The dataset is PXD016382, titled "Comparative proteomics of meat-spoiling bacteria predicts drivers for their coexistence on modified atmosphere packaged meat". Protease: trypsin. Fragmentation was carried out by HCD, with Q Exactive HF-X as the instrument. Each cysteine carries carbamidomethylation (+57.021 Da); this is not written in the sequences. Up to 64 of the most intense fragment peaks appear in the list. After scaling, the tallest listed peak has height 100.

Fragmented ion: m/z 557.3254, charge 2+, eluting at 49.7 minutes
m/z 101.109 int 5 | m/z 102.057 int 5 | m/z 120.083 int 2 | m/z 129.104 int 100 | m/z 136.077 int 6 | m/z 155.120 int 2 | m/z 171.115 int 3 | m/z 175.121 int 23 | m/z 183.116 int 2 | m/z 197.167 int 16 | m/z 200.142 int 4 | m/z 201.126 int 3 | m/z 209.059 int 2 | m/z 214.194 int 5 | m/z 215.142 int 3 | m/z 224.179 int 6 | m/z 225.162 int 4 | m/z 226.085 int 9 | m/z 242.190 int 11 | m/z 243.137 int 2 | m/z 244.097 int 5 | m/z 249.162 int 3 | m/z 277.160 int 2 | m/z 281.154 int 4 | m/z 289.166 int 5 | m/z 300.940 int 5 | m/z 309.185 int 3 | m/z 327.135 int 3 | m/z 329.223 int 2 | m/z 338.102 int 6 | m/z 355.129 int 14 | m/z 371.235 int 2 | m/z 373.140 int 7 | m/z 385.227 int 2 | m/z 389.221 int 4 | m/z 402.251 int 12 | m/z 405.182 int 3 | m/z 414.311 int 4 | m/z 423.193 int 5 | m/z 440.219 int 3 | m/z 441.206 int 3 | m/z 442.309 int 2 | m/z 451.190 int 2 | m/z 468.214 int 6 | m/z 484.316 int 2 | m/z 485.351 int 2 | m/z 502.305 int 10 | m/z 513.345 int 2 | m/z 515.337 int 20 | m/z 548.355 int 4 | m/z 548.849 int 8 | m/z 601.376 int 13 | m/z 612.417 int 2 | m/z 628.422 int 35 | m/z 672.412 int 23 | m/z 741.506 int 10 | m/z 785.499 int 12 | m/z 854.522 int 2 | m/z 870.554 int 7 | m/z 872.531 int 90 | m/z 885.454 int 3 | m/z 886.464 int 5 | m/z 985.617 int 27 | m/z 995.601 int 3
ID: ENEILLLNR (0.99)
Modified residues: none | Intensity explained: 27% | Bonds covered: 7 of 8 | Protein match: 8-oxo-dGTP diphosphatase (RAK27_05545, A0AAW9JRH2) | Order not shown by the fragments: E1-N2
Ions assigned: 102.057 [a1] | 175.121 [y1] | 226.085 [b2-H2O] | 244.097 [b2] | 289.166 [y2] | 355.129 [b3-H2O] | 373.140 [b3] | 385.227 [y3-NH3] | 402.251 [y3] | 468.214 [b4-H2O] | 515.337 [y4] | 628.422 [y5] | 741.506 [y6] | 870.554 [y7]
Likely also present: KISLAVLVDR [z=2] - 242.190 [b2] | 329.223 [b3] | 389.221 [y3] | 442.309 [b4] | 502.305 [y4] | 513.345 [b5] | 601.376 [y5] | 612.417 [b6] | 672.412 [y6] | 785.499 [y7] | 872.531 [y8] | 985.617 [y9]